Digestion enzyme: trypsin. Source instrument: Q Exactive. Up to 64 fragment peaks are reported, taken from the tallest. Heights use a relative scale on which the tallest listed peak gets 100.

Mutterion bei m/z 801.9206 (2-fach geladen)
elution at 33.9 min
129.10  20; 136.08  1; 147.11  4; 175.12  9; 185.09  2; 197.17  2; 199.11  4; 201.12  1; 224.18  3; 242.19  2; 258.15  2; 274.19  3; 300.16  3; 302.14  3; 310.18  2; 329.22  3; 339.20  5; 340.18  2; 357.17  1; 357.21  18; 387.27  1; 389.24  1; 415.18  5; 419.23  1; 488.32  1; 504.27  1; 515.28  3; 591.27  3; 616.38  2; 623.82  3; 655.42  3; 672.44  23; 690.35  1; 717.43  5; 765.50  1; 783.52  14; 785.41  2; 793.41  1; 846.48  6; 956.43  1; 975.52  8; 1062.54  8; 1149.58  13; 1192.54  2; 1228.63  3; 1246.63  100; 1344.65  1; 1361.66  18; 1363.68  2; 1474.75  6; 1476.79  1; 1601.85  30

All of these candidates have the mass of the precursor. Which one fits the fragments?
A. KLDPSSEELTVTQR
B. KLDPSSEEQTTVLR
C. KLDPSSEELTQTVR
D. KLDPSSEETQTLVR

KLDPSSEETQTLVR, choice D. How many b and y ions does each candidate match? 12 for A, 14 for B, 13 for C and 16 for D.

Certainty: 99%
Peak identities:
175.12	y1
185.09	internal PS
224.18	b2-18
242.19	b2
274.19	y2
329.22	a3
339.20	b3-18
340.18	b3-17
357.21	b3
387.27	y3
488.32	y4
616.38	y5
623.82	y11^2
717.43	y6
793.41	p-17^2
846.48	y7
975.52	y8
1062.54	y9
1149.58	y10
1228.63	y11-18
1246.63	y11
1361.66	y12
1474.75	y13